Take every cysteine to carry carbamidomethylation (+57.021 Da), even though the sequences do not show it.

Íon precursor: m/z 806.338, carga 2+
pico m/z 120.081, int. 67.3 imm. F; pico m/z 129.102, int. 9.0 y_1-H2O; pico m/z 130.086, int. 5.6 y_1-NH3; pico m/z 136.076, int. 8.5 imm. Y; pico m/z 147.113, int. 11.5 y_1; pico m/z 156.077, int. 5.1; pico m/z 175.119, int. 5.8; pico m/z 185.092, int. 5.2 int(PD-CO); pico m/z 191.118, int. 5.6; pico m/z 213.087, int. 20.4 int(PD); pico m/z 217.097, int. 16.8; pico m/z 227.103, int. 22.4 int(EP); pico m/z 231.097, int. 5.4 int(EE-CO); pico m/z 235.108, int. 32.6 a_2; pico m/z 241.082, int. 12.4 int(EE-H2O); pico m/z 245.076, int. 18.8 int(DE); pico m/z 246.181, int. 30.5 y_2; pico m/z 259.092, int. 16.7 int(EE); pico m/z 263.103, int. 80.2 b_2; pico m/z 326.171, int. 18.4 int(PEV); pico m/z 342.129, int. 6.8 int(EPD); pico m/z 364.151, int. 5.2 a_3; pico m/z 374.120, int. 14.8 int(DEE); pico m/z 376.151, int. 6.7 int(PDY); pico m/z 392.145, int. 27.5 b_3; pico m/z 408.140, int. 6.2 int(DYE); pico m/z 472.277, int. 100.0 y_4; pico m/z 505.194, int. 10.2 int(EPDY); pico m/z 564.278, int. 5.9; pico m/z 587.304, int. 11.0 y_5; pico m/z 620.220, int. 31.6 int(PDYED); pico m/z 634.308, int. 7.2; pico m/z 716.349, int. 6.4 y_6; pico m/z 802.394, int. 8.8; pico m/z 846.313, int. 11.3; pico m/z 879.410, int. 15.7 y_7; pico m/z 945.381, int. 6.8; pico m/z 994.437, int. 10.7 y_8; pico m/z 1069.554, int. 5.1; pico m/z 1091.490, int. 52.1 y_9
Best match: FDEEPDYEDPEVK (confident)
Molecular formula: C71H98N14O29; Calculated monoisotopic mass: 1610.6624 Da; Matched intensity: 90%; Observed mass: 1610.661 Da; Order taken from the database: F1-D2, P10-E11

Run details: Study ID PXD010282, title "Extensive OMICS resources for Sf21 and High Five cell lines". The study's record names Spodoptera frugiperda and Trichoplusia ni. Sample conditions: strain: Sf21; material: cells; extract: tryptic peptides, high pH reversed-phase prefractionated; method: MaxQuant Andromeda peak list, HCD FTMS. The sample was digested using trypsin. Charge deconvolution was applied to those fragments whose charge was readable.